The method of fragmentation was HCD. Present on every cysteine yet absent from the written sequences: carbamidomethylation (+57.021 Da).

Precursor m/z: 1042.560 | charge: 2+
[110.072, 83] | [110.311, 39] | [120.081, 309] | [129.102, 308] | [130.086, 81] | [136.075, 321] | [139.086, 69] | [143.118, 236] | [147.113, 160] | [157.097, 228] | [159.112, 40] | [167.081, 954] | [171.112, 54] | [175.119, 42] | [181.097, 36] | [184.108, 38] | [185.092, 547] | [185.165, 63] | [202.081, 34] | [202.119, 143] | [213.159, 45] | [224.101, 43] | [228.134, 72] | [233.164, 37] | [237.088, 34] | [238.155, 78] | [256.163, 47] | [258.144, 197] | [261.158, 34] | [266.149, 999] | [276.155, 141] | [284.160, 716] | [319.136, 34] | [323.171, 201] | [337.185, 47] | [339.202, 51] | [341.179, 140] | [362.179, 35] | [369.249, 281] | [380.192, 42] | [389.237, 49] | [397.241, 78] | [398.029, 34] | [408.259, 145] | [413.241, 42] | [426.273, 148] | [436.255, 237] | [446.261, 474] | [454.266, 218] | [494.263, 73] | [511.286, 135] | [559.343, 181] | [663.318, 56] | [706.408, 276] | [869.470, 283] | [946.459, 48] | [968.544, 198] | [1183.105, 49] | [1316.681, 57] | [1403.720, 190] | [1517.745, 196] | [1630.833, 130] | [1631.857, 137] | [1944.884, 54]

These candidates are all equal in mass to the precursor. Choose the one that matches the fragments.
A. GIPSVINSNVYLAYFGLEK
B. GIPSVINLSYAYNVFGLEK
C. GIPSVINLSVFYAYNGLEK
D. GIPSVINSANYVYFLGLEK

Answer: D
Matched ions (b and y): 10 for A, 9 for B, 9 for C and 14 for D.

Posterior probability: 90%
Annotated peaks:
y1: 147.11
y2: 276.16
y3: 389.24
y4: 446.26
y5: 559.34
y6: 706.41
y7: 869.47
y8: 968.54
y11: 1316.68
y12: 1403.72
y13: 1517.75
y14: 1630.83
b2: 171.11
b5: 454.27
y1-H2O: 129.10
y1-NH3: 130.09
y2-H2O: 258.14
b4-H2O: 337.19
b5-H2O: 436.26
a2: 143.12
a5: 426.27
internal-PSV-H2O: 266.15
internal-PSV: 284.16
internal-IPSV: 397.24
internal-LGLE: 413.24
internal-PSVIN: 511.29
imm. F: 120.08
imm. Y: 136.08